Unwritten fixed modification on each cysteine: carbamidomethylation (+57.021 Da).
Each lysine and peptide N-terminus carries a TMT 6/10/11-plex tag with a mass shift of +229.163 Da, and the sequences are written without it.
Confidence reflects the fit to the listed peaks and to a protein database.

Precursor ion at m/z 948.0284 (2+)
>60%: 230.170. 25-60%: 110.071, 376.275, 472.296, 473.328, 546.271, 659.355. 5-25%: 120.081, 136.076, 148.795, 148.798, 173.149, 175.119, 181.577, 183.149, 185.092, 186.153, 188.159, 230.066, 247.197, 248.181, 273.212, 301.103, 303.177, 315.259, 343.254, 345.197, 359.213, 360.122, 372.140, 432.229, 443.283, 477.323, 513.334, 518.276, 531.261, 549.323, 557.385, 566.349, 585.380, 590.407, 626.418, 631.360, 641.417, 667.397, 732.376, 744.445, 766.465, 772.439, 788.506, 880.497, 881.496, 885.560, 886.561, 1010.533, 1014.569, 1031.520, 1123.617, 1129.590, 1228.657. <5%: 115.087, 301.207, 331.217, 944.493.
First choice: DSNLLLEDVTW[Trp->Kynurenin]K
Conf.: 90%
Theoretical neutral mass: 1894.0453 Da | Precursor error: -1.6 ppm | Share of listed intensity explained: 46% | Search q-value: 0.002 | Protein's organism: Mus musculus
Peak assignments:
230.170,tag ion
376.275,y1
659.355,b4
546.271,b3
772.439,b5
1129.590,b8
631.360,a4
345.197,b1
881.496,y5
667.397,y3
566.349,y2
766.465,y4
518.276,a3
549.323,y2-NH3
1123.617,y7
432.229,b2
1010.533,y6
1228.657,b9
1014.569,b7
744.445,a5

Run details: The analysed material came from Mus musculus. Sample details: strain: C57BL/6J background; material: hippocampus; time: postnatal day 20; extract: total proteome (phospho-enrichment flow-through), high-pH reversed-phase fraction; tmt mix: 5 control and 5 Ndr1/2 double knockout hippocampi; fraction: high-pH fraction 4. Digested with trypsin. Fragmentation was carried out by HCD, with Orbitrap Eclipse as the instrument.